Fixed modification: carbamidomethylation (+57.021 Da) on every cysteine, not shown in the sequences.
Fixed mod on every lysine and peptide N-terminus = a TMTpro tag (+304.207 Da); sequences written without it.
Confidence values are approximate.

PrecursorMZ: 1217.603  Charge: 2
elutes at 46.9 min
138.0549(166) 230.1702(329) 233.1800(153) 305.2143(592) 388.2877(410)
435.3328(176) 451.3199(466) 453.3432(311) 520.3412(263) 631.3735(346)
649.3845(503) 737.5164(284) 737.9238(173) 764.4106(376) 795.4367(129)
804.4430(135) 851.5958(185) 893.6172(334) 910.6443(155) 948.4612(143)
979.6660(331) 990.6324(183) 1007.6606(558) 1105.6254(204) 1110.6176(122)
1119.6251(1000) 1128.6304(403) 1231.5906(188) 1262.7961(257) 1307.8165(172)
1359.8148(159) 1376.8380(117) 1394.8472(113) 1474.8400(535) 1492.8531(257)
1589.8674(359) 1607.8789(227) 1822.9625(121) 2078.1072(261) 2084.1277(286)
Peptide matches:
1. KRNPWS[+79.9663]DDES[+79.9663]K - 99%
Mods: phosphorylation on S6 and phosphorylation on S10 | Organism: Mus musculus
Fragment ions: 305.21 -> intact tag, 451.32 -> y1+, 520.34 -> y2-H3PO4+, 649.38 -> y3-H3PO4+, 737.52 -> b1+, 737.92 -> b7-H3PO4++, 764.41 -> y4-H3PO4+, 795.44 -> b8-H3PO4++, 893.62 -> b2+, 979.67 -> a3+, 990.63 -> b3-NH3+, 1007.66 -> b3+, 1359.81 -> b6-H3PO4+, 1474.84 -> b7-H3PO4+, 1589.87 -> b8-H3PO4+

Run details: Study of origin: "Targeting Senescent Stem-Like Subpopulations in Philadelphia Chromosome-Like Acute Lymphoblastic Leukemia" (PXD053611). The sample was prepared from Mus musculus. Sample details: run type: fraction series; material: leukemia cells from xenograft; health: CRLF2-rearranged Ph-like B-cell acute lymphoblastic leukemia; treatment: ruxolitinib in vivo; extract: TiO2 phosphopeptide enrichment; mixed channels: ruxolitinib 0, 3, 7, 28, 56 days in two xenograft models; fraction: 2. Digest: trypsin. Measured on Q Exactive HF (HCD).